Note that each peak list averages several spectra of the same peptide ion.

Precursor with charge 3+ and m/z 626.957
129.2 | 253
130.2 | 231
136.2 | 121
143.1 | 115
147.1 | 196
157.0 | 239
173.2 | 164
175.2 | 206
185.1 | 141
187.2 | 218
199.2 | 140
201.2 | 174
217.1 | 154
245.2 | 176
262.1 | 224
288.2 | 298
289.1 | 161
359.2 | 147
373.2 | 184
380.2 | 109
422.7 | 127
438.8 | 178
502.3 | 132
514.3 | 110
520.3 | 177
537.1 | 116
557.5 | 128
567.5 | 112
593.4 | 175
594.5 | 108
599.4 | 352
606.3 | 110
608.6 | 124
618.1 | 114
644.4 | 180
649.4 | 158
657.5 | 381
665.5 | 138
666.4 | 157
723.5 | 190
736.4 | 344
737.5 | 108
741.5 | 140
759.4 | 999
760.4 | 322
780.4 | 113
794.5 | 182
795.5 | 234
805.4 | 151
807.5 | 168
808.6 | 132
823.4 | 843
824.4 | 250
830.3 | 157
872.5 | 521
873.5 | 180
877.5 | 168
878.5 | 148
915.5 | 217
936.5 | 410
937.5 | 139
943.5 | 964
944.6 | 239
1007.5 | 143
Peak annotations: y1 +K 147.1, y2 +D 262.1, y4 +EE 520.3, y5 +E 649.4, y6 +S 736.4, y7 +S 823.4, y8 +L 936.5, y9 +A 1007.5, b6 644.4, b7 +D 759.4, b7^2+ 380.2, b8 +L 872.5, b9 +A 943.5, y1-H2O 129.2, y2-NH3 245.2, y3-H2O 373.2, y4-H2O 502.3, y7-H2O 805.4, b2-H2O 185.1, a2 175.2, y6 isotope 737.5, b7 isotope 760.4, y7 isotope 824.4, b8 isotope 873.5, y8 isotope 937.5, b9 isotope 944.6
Interpretation: DSGRDIDLALSSEEEDK
Reliability: 0.99
Chemical formula: C75H123N21O35
Calculated mass: 1877.8490 Da
Cleavages seen: 10 of 16

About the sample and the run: Sample species: Zea mays. Ion dissociation was performed by HCD. Fragment tolerance: 0.5 m/z.